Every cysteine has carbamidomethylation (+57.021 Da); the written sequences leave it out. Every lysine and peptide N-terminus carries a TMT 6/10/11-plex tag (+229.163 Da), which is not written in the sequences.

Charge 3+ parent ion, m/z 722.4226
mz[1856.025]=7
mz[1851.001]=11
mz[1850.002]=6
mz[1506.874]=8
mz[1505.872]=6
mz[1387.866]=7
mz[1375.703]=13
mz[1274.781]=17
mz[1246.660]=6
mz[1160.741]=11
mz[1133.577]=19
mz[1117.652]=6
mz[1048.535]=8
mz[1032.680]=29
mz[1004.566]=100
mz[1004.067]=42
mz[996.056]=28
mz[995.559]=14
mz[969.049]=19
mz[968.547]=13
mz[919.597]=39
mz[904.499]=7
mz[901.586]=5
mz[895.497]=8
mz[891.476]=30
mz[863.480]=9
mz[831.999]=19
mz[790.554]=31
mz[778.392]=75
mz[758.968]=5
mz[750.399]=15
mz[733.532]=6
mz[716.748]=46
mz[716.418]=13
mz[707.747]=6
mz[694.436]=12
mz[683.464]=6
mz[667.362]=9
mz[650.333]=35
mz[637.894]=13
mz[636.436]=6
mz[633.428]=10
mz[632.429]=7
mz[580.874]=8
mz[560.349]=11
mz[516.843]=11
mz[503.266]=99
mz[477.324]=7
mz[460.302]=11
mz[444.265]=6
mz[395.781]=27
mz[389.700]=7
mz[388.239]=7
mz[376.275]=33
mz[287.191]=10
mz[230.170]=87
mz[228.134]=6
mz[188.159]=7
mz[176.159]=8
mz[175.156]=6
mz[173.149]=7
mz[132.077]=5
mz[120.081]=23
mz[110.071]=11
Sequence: GTDFQLNQLEGKK
Certainty: very strong, 99%
Modified residues: only the fixed ones | Elemental formula: C88[13C]12H164N21[15N]3O28 | Calculated monoisotopic mass: 2164.2461 Da | Precursor error: -0.0 ppm | Cleavages seen: 12 of 12 | Precursor neutral mass: 2164.246 Da | Order not fixed by the main ion series: none
Interpreted peaks:
120.08	Imm-F
228.13	internal LN
230.17	intact tag
287.19	b1
376.28	y1
388.24	b2
395.78	y3^2
460.30	y4^2
503.27	b3
516.84	y5^2
580.87	y6^2
637.89	y7^2
650.33	b4
694.44	y8^2
716.42	prec-H2O^3
716.75	prec-NH3^3
733.53	y2
750.40	a5
778.39	b5
790.55	y3
832.00	y10^2
863.48	a6
891.48	b6
895.50	b12^2
901.59	y4-H2O
919.60	y4
1032.68	y5
1133.58	b8
1160.74	y6
1246.66	b9
1274.78	y7
1375.70	b10
1387.87	y8

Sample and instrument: Sample origin: Mus musculus. Experimental condition: strain: C57BL/6N; sex: male and female mixed in TMT set. Proteins were cut into peptides with trypsin. These are HCD spectra acquired on Orbitrap Exploris 240.